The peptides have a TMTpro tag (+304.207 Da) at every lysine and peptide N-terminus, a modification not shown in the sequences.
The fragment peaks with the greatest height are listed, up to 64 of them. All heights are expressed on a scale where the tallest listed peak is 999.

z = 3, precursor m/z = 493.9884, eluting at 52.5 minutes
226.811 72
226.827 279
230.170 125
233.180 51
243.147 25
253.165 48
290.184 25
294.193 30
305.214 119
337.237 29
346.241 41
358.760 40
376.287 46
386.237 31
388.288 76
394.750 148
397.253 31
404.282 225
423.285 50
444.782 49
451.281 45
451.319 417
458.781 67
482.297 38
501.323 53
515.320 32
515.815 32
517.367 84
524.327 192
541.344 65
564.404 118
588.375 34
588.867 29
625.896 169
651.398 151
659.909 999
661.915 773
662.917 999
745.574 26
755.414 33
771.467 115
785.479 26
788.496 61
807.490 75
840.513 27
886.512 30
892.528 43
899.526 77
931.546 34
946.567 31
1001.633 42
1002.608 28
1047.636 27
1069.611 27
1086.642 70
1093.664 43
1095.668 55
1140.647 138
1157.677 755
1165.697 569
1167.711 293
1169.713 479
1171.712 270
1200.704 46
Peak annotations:
y1+ +K 451.32
y2+ +L 564.40
y4+ +DQ 807.49
y5++ +R 482.30
b1+ +V 404.28
b2+ +L 517.37
b3++ +R 337.24
b4+ +D 788.50
b4++ 394.75
b5++ +Q 458.78
b6++ +L 515.32
y5-NH3+ 946.57
b4-NH3+ 771.47
b4-NH3++ 386.24
b5-NH3+ 899.53
a1+ 376.29
cleaved tag 305.21
Rank 1: VLRDQLK
Confidence: 0.99
Other contenders: none close
Modified residues: only the fixed ones
Molecular formula: C54[13C]14H120N14[15N]4O17
Theoretical neutral mass: 1478.9430 Da
Matched intensity: 19%
Bonds covered: 6 of 6
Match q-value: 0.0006
Source protein: AMP-ligase (Bd3151, Q6MIK4)
Location: 792-798
Neutral mass: 1478.943 Da

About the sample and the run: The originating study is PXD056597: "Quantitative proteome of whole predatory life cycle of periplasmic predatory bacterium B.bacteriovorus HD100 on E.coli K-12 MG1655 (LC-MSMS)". The biological material was derived from Bdellovibrio bacteriovorus HD100. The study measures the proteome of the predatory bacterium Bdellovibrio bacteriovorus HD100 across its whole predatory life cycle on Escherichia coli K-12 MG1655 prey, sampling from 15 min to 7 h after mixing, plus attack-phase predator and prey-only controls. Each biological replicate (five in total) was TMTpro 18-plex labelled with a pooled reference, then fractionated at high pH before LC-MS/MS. Recorded for this sample: strain: HD100 and K-12 MG1655; material: cell pellet; genotype: wild type; medium: Ca/HEPES buffer. Digestion: trypsin. These spectra were measured on Orbitrap Fusion Lumos.